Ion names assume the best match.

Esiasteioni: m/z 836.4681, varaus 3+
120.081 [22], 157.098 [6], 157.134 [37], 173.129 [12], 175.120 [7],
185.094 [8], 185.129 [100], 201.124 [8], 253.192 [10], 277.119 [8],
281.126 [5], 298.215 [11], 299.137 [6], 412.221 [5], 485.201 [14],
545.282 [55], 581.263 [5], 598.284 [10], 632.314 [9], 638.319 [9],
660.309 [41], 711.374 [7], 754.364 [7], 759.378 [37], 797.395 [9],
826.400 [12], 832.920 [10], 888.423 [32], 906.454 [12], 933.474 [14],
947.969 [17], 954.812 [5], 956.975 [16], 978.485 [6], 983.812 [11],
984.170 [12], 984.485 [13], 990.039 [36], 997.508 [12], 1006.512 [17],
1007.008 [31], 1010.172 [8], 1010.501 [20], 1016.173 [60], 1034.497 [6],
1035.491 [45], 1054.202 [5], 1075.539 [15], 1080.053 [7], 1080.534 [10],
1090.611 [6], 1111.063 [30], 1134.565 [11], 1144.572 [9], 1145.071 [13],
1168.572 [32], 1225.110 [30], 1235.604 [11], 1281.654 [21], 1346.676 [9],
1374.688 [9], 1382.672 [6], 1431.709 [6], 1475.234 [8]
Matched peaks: 1281.654 (y11), 990.039 (y17^2), 201.124 (b2 +SL), 412.221 (b5-H2O), 173.129 (a2), 120.081 (imm(F))
Assignment: SLGATVPFPSRLGYPEEYALLVK
Assignment confidence: about even, 60%
Precursor neutral mass: 2506.382 Da
Likely co-fragmented peptide: IAIPSNGELLDAHFGRAQAFTVFEVDGNQAR/4 at m/z 836.68, with 175.120 (y1), 185.129 (b2), 298.215 (b3), 545.282 (y5), 660.309 (y6), 759.378 (y7), 888.423 (y8), 1035.491 (y9), 1235.604 (y11), 1382.672 (y12)

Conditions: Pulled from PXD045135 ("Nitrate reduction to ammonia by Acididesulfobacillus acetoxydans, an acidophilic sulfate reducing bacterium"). This sample is of Acididesulfobacillus acetoxydans origin. Sample details: strain: DSM 29876; material: cells; medium: anoxic basal medium with glycerol and yeast extract; time: mid-exponential phase; treatment: sulfate as electron acceptor (20 mM sulfate). The enzyme used for digestion was trypsin. Precursors were fragmented using HCD; instrument: Orbitrap Exploris 480.